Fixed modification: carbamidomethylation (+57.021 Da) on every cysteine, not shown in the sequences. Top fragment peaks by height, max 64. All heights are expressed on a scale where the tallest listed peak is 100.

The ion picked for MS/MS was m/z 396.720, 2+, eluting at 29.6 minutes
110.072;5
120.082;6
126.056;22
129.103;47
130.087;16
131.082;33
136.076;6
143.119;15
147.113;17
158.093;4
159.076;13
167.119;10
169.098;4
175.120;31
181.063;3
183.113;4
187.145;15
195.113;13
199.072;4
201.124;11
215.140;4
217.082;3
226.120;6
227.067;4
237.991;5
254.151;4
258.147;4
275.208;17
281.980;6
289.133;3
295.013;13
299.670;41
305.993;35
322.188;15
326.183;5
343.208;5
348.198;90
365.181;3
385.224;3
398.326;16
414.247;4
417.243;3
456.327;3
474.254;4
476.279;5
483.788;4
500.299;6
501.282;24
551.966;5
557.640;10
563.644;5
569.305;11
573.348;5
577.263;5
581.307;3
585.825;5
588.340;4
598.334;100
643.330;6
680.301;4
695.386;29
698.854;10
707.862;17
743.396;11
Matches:
1) PPPSAPAR	90%
Modifications: none
Formula: C35H57N11O10
Explained intensity: 49%
Cleavages seen: 6 of 7
Taxon: Homo sapiens
Observed mass: 791.425 Da
Order taken from the database: P6-A7
Fragment ions:
110.072;5 = none
120.082;6 = none
126.056;22 = none
129.103;47 = none
130.087;16 = none
131.082;33 = int(SA-CO)
136.076;6 = none
143.119;15 = none
147.113;17 = none
158.093;4 = y1-NH3
159.076;13 = int(SA)
167.119;10 = a2
169.098;4 = int(AP)
175.120;31 = y1
181.063;3 = none
183.113;4 = none
187.145;15 = none
195.113;13 = b2
199.072;4 = none
201.124;11 = none
215.140;4 = none
217.082;3 = none
226.120;6 = none
227.067;4 = none
237.991;5 = none
254.151;4 = none
258.147;4 = none
275.208;17 = none
281.980;6 = none
289.133;3 = none
295.013;13 = none
299.670;41 = y6(2+)
305.993;35 = none
322.188;15 = none
326.183;5 = y3-NH3
343.208;5 = y3
348.198;90 = y7(2+)
365.181;3 = none
385.224;3 = none
398.326;16 = none
414.247;4 = y4
417.243;3 = none
456.327;3 = none
474.254;4 = none
476.279;5 = none
483.788;4 = none
500.299;6 = none
501.282;24 = y5
551.966;5 = none
557.640;10 = none
563.644;5 = none
569.305;11 = none
573.348;5 = none
577.263;5 = none
581.307;3 = y6-NH3
585.825;5 = none
588.340;4 = none
598.334;100 = y6
643.330;6 = none
680.301;4 = none
695.386;29 = y7
698.854;10 = none
707.862;17 = none
743.396;11 = none

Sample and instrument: The material is from Homo sapiens. Peptide fragmentation: HCD.